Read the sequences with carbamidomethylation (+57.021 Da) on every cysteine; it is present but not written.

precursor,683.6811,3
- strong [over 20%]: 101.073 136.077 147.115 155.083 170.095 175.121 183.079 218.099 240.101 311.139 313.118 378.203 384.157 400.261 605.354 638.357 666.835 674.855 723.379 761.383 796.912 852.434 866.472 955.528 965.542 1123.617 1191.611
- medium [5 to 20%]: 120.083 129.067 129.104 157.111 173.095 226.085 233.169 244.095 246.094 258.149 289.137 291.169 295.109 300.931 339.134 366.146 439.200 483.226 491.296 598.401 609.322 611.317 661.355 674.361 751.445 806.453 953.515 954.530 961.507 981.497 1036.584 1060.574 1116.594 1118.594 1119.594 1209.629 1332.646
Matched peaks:
147.12 → y1
400.26 → y4
806.45 → y7
953.52 → y8
1116.59 → y9
609.32 → y10 2+
666.84 → y11 2+
723.38 → y12 2+
796.91 → y13 2+
129.10 → y1-H2O
852.43 → y14-NH3 2+
183.08 → b2-H2O
311.14 → b3-H2O
439.20 → b4-H2O
173.10 → a2
101.07 → imm(Q)
120.08 → imm(F)
136.08 → imm(Y)
Leading candidate: EAQQFIDTYFDKYPGVK
Confidence in the match: secure
Mods: none
Molecular formula: C96H137N21O29
Calculated mass: 2047.9891 Da
Protein: DNA polymerase I (polA, A0AAW8R8W9)
Residues: 741-757
Neutral mass: 2048.021 Da
Order taken from the database: E1-Q4, D11-Y13, P14-V16

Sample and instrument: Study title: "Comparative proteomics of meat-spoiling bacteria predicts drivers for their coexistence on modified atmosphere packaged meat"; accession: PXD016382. Experimental condition: material: bacterial cells; medium: meat simulation medium; time: exponential growth phase. The protease here was trypsin. Instrument: Q Exactive HF-X; fragmentation: HCD.